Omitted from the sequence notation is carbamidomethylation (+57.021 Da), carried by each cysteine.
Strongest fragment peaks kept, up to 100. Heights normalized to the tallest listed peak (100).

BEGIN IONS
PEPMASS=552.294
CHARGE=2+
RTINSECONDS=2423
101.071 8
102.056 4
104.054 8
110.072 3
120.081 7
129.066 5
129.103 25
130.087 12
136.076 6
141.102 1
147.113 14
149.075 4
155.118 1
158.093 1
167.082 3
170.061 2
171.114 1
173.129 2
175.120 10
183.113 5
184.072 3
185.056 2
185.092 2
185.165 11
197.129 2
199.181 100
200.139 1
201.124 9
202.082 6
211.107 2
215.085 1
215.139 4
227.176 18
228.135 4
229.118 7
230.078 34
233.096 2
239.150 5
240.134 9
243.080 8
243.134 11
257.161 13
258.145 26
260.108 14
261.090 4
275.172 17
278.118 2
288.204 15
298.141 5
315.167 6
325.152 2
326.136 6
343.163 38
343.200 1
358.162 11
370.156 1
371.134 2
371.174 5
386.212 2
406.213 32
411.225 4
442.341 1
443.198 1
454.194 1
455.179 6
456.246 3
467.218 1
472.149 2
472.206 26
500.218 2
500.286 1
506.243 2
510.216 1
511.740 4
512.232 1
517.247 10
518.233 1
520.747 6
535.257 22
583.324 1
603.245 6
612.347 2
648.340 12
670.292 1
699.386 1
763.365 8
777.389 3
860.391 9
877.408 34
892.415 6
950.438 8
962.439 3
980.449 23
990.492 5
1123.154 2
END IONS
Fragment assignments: y1 +K 147.113, y2 +Q 275.172, y3 +M 406.213, y4 +E 535.257, y5 +I 648.340, y6 +D 763.365, y7 +N 877.408, y8 +L 990.492, b2 +LL 227.176, b4 +ND 456.246, y1-H2O 129.103, y1-NH3 130.087, y2-H2O 257.161, y2-NH3 258.145, y4-H2O 517.247, y4-NH3 518.233, y7-NH3 860.391, a2 199.181, int(LN-CO) 200.139, int(DI-CO) 201.124, int(ND-CO) 202.082, int(IE-CO) 215.139, int(LN) 228.135, int(DI) 229.118, int(ND) 230.078, int(EM-CO) 233.096, int(EM-H2O) 243.080, int(IE) 243.134, int(MQ) 260.108, int(EM) 261.090, int(LND) 343.163, int(DIE) 358.162, int(NDIE) 472.206, immonium Q 101.071, immonium E 102.056, immonium M 104.054
Best match: LLNDIEMQK (confidence 0.99)
Mods: none | Elemental formula: C47H82N12O16S | Theoretical neutral mass: 1102.5692 Da | Explained intensity: 71% | Cleavages seen: 8 of 8 | Observed mass: 1102.573 Da | Order not shown by the fragments: none

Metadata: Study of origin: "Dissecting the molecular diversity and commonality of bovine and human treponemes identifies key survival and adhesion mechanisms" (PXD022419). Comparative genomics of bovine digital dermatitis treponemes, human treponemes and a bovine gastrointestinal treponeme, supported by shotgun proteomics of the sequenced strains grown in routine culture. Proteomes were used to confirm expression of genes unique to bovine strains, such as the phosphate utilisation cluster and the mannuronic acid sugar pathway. The sample was digested using trypsin. The mass spectrometer was Q Exactive.